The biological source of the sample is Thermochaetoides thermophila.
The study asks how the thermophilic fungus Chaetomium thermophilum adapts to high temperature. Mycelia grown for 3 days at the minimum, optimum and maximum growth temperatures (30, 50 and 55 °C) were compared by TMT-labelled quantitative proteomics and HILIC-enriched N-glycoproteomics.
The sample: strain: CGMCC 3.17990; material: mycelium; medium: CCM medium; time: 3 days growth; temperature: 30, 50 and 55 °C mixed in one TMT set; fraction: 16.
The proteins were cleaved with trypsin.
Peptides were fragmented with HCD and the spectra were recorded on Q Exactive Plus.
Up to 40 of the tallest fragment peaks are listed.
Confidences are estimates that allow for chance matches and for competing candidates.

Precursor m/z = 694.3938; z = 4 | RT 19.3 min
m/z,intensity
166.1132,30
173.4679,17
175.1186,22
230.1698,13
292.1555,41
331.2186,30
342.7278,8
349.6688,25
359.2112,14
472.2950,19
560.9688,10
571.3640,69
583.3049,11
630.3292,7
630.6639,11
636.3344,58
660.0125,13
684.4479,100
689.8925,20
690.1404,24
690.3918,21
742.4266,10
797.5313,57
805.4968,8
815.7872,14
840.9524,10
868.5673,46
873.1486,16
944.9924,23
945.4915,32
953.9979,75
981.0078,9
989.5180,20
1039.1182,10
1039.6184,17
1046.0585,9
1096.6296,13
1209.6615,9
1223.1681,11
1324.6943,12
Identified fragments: 166.1132 y2++ | 175.1186 y1 | 230.1698 tag ion | 292.1555 y4++ | 331.2186 y2 | 349.6688 y5++ | 359.2112 b1 | 472.2950 b2 | 560.9688 y13+++ | 571.3640 b3 | 583.3049 y4 | 636.3344 y15+++ | 660.0125 y16+++ | 684.4479 b4 | 689.8925 prec-H2O++++ | 690.1404 prec-NH3++++ | 690.3918 prec-NH3++++ isotope | 742.4266 PETGK(+229.16) internal | 797.5313 b5 | 805.4968 b11++ | 840.9524 y13++ | 868.5673 b6 | 944.9924 y15-H2O++ | 945.4915 y15-NH3++ | 953.9979 y15++ | 981.0078 y16-NH3++ | 989.5180 y16++ | 1039.1182 b16++ | 1039.6184 b16++ isotope | 1046.0585 y17++ | 1096.6296 b17++
Proposed sequence: (+229.16)-EIVILAPETGK(+229.16)PIAADDHDRR (99%)
Modifications: a TMT 6/10/11-plex tag on the N-terminus and a TMT 6/10/11-plex tag on K11; Molecular formula: C116[13C]8H206N32[15N]2O37; Monoisotopic mass: 2773.5492 Da; Mass error: -1.1 ppm; Matched intensity: 89%; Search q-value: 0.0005; Stretches of unproven order: P7-E8, T9-K11, P12-D16, H18-D19